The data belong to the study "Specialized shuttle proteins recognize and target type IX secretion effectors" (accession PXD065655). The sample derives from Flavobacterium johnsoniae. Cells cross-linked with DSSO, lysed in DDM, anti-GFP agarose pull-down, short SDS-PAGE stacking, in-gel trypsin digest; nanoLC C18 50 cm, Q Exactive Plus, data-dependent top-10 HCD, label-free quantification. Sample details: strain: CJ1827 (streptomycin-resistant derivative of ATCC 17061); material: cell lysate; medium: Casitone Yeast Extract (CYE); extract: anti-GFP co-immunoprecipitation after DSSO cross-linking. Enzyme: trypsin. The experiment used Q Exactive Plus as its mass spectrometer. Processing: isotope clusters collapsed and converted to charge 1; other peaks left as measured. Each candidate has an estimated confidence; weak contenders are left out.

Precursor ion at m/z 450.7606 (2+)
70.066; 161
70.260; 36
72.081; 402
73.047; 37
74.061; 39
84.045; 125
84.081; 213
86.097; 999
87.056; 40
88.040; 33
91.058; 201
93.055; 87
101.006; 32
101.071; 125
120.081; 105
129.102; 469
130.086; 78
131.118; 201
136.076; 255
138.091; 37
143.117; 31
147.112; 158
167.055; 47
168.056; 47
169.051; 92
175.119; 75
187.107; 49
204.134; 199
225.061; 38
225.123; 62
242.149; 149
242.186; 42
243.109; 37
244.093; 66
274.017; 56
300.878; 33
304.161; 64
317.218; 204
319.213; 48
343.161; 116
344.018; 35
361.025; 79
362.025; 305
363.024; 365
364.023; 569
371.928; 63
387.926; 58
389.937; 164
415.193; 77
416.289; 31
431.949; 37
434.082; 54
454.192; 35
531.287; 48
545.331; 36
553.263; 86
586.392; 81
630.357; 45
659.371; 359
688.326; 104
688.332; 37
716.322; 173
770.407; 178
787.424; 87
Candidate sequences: not identified